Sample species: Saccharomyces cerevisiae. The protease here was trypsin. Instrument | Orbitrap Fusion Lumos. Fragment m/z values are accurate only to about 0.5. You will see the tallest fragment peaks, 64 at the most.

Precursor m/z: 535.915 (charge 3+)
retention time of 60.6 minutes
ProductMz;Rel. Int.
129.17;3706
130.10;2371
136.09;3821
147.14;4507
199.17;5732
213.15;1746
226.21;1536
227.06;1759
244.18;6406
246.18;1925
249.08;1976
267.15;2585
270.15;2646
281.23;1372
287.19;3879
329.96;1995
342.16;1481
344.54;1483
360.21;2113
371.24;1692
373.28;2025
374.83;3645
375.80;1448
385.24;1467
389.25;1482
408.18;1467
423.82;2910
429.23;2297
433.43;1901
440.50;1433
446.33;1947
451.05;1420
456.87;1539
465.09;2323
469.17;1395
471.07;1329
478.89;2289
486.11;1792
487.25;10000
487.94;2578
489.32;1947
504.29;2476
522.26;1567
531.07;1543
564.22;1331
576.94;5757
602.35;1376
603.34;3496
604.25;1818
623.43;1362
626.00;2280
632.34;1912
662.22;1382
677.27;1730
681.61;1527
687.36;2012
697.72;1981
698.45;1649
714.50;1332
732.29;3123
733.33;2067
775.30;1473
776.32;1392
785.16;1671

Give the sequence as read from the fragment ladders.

The precursor ion (m/z 535.915, charge 3+) has a neutral mass of 1604.723 Da.

y series, read from the C-terminus, starting from water plus a proton (19.018):
y1 147.14: +128.12 = K/Q
y2 246.18: +99.04 = V
y3 360.21: +114.03 = N
y4 489.32: +129.11 = E
y5 603.34: +114.02 = N
y6 732.29: +128.95 = E
Spacing between the final y ion and MH+: 873.44 = a stretch that the mass alone does not identify

b ladder from the N-terminus, baseline proton = 1.007:
b2 227.06: +226.05 = tentatively E + P, or L/I + L/I, order unknown
b(n) 775.30: +548.24 = a stretch that the mass alone does not identify

Across the two ladders, b 775.30 to the complement of y 732.29: 99.15 = V

That gives {226.05}{548.24}VENENV(K/Q); these steps do not settle the rest.

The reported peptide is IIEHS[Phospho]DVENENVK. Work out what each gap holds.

II accounts for the 226.05 gap (calc. 226.168).
EHS[Phospho]D accounts for the 548.24 gap (calc. 548.127).
Calculated mass 1604.708 Da; observed 1604.723 Da.

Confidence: secure
What each peak is: y1 +K (147.14); y2 +V (246.18); y3 +N (360.21); y4 +E (489.32); y5 +N (603.34); y6 +E (732.29); y10²⁺ (626.00); b2 +II (227.06); b6 (775.30); y1-H2O (129.17); y10-H3PO4²⁺ (576.94); a2 (199.17); y5 13C (604.25)